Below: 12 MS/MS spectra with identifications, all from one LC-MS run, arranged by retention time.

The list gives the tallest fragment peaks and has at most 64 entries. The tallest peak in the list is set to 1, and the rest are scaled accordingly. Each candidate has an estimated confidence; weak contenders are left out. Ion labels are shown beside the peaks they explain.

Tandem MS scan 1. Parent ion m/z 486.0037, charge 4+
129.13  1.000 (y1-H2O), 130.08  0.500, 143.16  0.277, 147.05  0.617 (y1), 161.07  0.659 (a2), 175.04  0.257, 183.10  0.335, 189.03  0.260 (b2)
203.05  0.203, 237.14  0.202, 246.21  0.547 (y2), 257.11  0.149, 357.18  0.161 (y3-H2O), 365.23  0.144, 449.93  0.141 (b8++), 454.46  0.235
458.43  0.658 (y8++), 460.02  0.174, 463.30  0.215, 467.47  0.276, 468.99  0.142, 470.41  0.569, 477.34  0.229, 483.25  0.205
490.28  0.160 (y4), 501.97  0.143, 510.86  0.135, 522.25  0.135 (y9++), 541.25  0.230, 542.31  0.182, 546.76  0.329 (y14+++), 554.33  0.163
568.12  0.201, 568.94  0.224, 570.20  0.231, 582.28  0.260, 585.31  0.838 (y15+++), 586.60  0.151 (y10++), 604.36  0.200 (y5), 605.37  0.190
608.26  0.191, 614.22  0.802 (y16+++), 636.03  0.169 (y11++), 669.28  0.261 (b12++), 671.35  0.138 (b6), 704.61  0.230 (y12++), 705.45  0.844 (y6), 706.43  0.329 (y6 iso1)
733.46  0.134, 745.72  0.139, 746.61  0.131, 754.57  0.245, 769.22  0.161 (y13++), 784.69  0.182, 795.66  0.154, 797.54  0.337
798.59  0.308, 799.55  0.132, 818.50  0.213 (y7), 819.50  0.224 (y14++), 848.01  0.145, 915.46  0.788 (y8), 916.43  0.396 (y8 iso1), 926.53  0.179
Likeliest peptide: TSDTEHVKKPITNDEVK
Estimated confidence: confident, 99%
Observed mass: 1939.986 Da

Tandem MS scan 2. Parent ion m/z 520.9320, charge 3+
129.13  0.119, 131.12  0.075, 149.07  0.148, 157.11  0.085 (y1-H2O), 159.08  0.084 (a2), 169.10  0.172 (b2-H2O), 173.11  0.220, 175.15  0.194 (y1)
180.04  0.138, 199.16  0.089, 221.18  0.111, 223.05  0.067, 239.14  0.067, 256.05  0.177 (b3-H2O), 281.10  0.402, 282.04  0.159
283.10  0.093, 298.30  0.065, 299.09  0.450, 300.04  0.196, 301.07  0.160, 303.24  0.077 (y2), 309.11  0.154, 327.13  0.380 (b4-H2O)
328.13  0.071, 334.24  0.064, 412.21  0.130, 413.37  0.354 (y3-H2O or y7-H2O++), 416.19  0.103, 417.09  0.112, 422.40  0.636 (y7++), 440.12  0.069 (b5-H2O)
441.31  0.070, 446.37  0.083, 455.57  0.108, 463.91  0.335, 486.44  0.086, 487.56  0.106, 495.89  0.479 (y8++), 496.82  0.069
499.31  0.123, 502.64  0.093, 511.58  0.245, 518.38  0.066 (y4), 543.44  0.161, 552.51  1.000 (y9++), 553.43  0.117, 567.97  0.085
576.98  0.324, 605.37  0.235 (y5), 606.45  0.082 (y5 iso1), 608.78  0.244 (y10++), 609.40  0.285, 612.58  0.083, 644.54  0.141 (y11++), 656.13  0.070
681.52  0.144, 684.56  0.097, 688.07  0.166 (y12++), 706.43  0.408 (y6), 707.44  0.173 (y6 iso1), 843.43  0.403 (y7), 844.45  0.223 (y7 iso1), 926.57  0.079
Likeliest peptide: EGSAILM[+15.9949]HTSSQKR
Estimated confidence: confident, 99%
Observed mass: 1559.774 Da

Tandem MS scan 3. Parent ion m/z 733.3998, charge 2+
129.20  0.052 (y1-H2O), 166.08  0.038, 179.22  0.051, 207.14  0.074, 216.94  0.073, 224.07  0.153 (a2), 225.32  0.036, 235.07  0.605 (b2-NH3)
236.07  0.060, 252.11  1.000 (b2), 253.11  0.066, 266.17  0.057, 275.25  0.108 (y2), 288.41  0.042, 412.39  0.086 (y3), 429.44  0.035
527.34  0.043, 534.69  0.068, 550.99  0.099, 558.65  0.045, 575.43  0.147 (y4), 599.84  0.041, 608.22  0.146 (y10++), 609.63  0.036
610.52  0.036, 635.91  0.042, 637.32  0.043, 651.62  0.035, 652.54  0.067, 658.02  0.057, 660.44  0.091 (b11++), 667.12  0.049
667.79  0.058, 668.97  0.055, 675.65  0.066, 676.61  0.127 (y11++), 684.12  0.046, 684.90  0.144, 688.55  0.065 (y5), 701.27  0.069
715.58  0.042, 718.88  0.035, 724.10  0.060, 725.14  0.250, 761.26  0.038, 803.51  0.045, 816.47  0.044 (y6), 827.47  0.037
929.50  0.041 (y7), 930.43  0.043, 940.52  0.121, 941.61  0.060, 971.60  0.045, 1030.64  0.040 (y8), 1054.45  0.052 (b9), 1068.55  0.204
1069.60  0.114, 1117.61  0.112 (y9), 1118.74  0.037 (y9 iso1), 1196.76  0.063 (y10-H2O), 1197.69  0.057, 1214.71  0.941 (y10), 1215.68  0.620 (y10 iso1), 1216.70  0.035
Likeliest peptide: NHPSTLQIYHKK
Estimated confidence: confident, 99%
Observed mass: 1464.785 Da

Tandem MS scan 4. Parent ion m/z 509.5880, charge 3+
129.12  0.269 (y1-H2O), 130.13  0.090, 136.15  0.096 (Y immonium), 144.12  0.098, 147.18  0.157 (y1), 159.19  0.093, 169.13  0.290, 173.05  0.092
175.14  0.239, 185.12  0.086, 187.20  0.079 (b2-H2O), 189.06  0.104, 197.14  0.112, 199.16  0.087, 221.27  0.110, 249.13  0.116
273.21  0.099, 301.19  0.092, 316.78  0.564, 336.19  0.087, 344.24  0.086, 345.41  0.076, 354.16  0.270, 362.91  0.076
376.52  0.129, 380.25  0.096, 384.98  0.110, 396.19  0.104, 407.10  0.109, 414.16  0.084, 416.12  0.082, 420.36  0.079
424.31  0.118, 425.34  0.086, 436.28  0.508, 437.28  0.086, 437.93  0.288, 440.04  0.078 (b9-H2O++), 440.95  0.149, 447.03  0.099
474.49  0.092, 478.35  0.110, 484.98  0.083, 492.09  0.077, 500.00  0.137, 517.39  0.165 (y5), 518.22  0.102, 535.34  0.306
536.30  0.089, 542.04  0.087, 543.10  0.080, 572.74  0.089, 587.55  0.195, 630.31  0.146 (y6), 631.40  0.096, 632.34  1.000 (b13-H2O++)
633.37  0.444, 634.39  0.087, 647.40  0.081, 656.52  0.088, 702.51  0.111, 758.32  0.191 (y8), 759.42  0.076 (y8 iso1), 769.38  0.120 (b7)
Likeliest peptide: FGYESANGAIAEAVK
Estimated confidence: fairly confident, 90%
Observed mass: 1525.742 Da

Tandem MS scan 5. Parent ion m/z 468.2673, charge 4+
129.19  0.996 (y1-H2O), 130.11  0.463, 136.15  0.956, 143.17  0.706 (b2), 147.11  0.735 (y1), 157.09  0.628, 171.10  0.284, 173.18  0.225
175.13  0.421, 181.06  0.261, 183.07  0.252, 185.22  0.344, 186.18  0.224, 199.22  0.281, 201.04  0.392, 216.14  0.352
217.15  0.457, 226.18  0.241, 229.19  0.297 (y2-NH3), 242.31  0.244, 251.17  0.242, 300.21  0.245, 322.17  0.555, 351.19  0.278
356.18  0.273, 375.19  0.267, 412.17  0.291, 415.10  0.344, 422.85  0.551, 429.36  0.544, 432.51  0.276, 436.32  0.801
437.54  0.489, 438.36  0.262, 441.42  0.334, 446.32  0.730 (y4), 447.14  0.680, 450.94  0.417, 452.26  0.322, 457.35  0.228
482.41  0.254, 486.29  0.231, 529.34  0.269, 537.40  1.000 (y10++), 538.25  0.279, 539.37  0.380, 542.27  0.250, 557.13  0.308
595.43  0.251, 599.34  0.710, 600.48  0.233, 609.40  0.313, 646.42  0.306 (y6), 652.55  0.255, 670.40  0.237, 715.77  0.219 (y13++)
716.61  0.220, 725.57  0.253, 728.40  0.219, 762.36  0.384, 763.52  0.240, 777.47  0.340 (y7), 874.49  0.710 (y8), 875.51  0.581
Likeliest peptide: AAAILKDNKAPMAESLVK
Estimated confidence: confident, 99%
Observed mass: 1869.040 Da

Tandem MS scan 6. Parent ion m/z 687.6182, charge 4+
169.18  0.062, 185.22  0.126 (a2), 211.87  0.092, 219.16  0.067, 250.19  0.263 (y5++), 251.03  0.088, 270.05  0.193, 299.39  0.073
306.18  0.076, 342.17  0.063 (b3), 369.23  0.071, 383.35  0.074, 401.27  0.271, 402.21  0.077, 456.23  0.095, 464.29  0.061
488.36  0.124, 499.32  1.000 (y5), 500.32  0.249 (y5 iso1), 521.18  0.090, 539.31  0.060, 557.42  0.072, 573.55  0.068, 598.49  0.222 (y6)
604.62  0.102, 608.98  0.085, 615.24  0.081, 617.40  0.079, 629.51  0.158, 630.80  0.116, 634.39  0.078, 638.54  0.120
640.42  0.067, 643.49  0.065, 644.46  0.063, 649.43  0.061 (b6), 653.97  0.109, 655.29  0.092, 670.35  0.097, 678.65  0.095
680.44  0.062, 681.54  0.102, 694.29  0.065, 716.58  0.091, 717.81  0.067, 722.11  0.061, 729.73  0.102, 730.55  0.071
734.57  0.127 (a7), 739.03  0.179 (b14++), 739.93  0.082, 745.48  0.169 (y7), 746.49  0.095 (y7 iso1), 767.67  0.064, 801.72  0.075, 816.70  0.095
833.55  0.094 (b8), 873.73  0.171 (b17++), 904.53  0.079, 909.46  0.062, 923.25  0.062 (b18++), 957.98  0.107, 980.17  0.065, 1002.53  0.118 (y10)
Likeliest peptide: VLEAVHIASNKNTVPGDVSAM[+15.9949]VPGGIR
Estimated confidence: confident, 99%
Observed mass: 2746.444 Da

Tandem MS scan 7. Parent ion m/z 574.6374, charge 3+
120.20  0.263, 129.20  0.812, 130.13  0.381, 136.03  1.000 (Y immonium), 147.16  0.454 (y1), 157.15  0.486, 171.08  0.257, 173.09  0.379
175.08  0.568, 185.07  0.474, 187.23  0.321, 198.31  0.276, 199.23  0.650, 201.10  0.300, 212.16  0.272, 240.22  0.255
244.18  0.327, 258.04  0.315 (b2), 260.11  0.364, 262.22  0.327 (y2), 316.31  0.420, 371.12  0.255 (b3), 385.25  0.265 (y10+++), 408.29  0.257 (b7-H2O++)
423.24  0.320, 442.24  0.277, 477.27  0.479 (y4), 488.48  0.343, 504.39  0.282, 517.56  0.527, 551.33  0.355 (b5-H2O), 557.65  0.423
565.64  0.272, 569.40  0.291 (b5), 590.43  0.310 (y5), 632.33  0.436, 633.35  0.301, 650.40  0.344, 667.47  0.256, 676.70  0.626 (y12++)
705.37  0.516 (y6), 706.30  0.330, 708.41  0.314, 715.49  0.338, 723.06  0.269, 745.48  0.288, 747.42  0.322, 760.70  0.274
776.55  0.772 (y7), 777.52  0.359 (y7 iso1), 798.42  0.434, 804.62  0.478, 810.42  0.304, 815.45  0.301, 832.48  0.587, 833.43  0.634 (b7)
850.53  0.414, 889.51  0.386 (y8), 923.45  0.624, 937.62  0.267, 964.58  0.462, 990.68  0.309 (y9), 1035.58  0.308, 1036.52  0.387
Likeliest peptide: QEIPTYTLADISKDK
Estimated confidence: confident, 99%
Observed mass: 1720.890 Da

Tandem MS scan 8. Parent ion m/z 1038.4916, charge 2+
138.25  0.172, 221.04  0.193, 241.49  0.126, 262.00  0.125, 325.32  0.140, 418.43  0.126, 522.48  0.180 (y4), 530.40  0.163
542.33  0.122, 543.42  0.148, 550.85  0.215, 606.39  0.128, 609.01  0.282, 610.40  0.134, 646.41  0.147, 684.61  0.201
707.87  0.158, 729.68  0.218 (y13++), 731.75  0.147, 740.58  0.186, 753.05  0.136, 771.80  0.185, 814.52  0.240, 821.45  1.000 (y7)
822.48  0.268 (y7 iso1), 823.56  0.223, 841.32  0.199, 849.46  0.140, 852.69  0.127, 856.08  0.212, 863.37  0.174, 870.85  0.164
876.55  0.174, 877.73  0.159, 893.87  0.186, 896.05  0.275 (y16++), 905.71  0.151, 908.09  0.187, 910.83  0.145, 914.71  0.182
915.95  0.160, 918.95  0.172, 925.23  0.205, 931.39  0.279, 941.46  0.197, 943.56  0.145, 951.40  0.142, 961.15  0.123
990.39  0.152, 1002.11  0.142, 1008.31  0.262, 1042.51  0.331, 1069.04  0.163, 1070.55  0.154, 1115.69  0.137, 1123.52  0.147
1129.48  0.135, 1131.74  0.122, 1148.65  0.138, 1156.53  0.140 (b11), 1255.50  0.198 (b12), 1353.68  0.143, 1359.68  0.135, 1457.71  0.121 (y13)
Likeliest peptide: TALDSMVEDGHVPDSSLFR
Estimated confidence: fairly confident, 90%
Observed mass: 2074.969 Da

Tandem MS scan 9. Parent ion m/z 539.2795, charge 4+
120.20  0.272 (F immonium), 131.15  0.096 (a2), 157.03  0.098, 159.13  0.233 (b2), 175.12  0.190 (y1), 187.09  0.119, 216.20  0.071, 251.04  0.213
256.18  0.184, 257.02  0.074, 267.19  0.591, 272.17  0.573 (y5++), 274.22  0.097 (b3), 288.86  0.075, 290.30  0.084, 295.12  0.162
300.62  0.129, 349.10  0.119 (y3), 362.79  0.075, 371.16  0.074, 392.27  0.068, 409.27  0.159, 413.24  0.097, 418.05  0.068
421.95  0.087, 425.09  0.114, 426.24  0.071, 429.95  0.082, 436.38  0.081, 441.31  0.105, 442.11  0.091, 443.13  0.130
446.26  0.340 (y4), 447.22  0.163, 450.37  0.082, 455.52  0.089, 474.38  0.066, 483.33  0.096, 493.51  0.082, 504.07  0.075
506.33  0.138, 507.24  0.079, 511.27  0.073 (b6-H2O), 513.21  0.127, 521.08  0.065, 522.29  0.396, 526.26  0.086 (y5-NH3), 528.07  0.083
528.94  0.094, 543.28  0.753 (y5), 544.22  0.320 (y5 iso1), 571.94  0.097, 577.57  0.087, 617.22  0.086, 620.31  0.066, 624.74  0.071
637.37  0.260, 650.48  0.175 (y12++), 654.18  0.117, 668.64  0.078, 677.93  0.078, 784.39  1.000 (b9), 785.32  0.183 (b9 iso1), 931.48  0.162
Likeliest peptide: GTDALAAALAHLSGFSQPPSSR
Estimated confidence: fairly confident, 90%
Observed mass: 2153.089 Da

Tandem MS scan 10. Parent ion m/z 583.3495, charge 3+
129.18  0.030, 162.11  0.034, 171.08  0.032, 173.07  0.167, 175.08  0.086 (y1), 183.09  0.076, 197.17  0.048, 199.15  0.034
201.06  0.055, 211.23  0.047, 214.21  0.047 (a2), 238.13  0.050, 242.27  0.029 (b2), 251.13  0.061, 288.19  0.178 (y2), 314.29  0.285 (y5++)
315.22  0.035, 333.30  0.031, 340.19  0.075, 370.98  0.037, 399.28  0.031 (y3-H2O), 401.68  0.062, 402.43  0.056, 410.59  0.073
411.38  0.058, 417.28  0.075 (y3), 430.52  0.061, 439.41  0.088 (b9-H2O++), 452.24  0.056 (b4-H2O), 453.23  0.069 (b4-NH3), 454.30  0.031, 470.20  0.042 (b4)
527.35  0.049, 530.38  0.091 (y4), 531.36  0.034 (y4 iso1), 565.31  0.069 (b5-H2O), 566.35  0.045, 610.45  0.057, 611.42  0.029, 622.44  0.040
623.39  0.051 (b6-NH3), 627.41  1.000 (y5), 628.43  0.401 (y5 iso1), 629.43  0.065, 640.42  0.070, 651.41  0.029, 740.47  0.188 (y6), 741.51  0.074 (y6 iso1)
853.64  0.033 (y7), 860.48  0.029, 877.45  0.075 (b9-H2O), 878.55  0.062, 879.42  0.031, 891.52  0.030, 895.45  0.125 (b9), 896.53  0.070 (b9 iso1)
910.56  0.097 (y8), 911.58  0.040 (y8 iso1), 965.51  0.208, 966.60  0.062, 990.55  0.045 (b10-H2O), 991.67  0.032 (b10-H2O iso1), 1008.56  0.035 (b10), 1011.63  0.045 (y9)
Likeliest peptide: QLIDLGPTGLLPLEIR
Estimated confidence: confident, 99%
Observed mass: 1747.027 Da

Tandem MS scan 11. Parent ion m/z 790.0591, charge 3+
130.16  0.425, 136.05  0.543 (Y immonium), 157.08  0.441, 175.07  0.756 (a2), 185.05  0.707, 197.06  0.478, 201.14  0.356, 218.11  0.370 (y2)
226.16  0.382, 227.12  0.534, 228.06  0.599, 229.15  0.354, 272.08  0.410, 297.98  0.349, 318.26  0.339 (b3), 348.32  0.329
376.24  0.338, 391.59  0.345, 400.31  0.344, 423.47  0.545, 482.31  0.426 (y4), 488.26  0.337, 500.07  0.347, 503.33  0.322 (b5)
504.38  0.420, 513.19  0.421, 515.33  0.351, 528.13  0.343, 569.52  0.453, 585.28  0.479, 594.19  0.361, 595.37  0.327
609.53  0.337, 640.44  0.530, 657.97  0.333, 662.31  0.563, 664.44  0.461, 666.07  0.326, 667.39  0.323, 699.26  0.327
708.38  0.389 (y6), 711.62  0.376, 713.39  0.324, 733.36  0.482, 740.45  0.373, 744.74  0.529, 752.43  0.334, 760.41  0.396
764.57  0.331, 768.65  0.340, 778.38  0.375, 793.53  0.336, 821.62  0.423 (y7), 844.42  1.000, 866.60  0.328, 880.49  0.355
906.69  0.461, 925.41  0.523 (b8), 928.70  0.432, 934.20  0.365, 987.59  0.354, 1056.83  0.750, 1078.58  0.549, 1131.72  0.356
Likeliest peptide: MADANMQYVTSTSFLLLTYAK
Estimated confidence: fairly confident, 90%
Observed mass: 2367.155 Da

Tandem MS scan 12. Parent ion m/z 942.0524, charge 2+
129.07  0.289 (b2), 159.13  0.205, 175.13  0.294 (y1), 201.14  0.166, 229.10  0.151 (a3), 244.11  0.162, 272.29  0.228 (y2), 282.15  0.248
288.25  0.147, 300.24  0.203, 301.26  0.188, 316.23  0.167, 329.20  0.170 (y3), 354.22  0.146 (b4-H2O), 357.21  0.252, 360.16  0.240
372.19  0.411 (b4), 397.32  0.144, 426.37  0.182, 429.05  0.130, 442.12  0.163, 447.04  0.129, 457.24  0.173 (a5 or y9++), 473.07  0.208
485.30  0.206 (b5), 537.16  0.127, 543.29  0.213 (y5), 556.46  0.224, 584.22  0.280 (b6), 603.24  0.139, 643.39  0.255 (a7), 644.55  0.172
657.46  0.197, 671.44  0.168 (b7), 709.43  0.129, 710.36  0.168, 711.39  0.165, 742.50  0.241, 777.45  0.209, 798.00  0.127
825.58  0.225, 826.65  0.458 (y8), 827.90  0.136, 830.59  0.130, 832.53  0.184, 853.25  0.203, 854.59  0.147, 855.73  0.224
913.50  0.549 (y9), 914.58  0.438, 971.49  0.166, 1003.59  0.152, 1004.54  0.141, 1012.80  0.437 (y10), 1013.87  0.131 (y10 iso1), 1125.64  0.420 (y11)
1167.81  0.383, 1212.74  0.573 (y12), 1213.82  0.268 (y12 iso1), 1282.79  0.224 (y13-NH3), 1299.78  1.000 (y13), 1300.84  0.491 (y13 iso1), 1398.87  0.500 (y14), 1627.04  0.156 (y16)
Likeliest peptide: AGKDLVSSLVSGLLTIGPR
Estimated confidence: confident, 99%
Observed mass: 1882.090 Da

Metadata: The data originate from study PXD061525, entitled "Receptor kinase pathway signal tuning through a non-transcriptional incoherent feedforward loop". Taxon: Arabidopsis thaliana. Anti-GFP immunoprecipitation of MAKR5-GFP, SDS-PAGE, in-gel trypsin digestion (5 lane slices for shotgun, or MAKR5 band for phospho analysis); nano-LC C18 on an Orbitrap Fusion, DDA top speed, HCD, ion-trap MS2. The digest was prepared with trypsin. Recorded on Orbitrap Fusion. Fragment tolerance: 0.5 m/z.